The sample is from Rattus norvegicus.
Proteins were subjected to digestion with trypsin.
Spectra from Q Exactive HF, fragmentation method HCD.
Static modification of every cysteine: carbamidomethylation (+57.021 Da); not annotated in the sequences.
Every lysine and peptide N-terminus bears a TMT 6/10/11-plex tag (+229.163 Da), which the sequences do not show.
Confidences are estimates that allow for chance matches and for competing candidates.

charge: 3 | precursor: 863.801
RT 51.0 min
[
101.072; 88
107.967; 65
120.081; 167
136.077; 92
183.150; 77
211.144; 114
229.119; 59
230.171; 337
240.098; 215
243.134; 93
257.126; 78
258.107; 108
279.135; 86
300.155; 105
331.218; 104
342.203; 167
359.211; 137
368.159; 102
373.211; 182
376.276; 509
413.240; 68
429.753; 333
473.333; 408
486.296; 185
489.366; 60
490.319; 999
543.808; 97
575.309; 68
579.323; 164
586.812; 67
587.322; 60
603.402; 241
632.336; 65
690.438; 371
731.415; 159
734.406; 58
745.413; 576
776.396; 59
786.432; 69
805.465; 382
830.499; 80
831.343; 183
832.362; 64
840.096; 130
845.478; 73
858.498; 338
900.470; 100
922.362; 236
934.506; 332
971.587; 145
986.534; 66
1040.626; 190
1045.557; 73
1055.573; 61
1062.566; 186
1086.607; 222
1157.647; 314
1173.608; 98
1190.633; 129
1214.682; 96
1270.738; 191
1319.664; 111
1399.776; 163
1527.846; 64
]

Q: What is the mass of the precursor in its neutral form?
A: (m/z − 1.00728) × 3 = 2588.381 Da.

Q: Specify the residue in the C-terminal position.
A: K = lysine.

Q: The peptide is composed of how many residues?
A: 19 residues long.

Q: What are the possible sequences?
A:
#1 TPM[+15.9949]GIILDALEQQEDSINK - very high

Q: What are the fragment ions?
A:
y2	490.319
b5	745.413
y1	376.276
y5	805.465
y4	690.438
b6	858.498
intact tag	230.171
y6	934.506
b9	1157.647
y3	603.402
b8	1086.607
EQ-H2O internal	240.098
b10	1270.738
y7	1062.566
ILD internal	342.203
b11	1399.776
b7	971.587
y8	1190.633
y9	1319.664
EQ internal	258.107
LDA internal	300.155
b1	331.218
y8-NH3	1173.608
LE internal	243.134
immonium Q	101.072
a6	830.499
QQ internal	257.126
y7-NH3	1045.557
b3	575.309
ILDA internal	413.240
y8-H2O^2+	586.812
b4	632.336
b12	1527.846
LD internal	229.119

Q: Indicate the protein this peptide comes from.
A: PRA1 family protein 3 (Arl6ip5, Q9ES40), residues 160 to 178.

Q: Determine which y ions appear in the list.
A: y1, y2, y3, y4, y5, y6, y7, y8 and y9.

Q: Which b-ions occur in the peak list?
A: b1, b3, b4, b5, b6, b7, b8, b9, b10, b11 and b12.

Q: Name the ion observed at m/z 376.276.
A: m/z 376.276 corresponds to y1, i.e. the last residue (K), charge 1+.